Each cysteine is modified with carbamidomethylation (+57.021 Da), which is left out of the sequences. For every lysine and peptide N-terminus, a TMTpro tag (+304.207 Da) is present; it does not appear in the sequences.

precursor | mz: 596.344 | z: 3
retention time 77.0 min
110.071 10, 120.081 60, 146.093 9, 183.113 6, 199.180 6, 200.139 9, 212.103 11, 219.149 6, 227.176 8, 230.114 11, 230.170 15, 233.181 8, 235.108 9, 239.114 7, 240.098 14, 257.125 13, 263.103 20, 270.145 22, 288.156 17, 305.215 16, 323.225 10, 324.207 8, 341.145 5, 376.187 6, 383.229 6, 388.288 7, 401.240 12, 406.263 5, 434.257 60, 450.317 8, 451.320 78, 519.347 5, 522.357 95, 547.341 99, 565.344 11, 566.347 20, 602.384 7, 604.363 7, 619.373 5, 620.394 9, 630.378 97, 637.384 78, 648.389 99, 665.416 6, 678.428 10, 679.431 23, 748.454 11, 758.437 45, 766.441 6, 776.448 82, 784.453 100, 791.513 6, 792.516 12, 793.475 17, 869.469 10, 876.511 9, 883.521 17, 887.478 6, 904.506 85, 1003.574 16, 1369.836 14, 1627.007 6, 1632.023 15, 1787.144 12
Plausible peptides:
1. ELTQQVFDAK (0.99)
Calculated mass: 1786.0122 Da; Share of listed intensity explained: 75%; Cleavages seen: 9 of 9; Protein's organism: Rattus norvegicus; Neutral mass: 1786.010 Da; Specificity: one end was not made by the enzyme; Order not shown by the fragments: none
Interpreted peaks: y4+ at 784.453; b2+ at 547.341; b3+ at 648.389; b3-H2O+ at 630.378; y2+ at 522.357; b5+ at 904.506; b4+ at 776.448; y1+ at 451.320; y3+ at 637.384; imm F at 120.081; b1+ at 434.257; b4-H2O+ at 758.437; int. FD at 263.103; y5+ at 883.521; cleaved tag at 305.215; b6+ at 1003.574; int. QQ at 257.125; int. TQ at 230.114; a4+ at 748.454; int. TQ-H2O at 212.103; a5+ at 876.511; int. FD-CO at 235.108; a3+ at 620.394; y4-H2O+ at 766.441; b5-NH3+ at 887.478; a2+ at 519.347; y3-H2O+ at 619.373; a1+ at 406.263

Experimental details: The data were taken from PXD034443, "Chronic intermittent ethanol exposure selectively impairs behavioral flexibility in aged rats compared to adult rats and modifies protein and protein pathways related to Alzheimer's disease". The sample under study is from Rattus norvegicus. Experimental condition: material: hippocampus; time: young adult (8 weeks old at start); tmt mix: ethanol gavage and water gavage rats; fraction: 2. enzyme=trypsin. Acquisition was done on Q Exactive HF.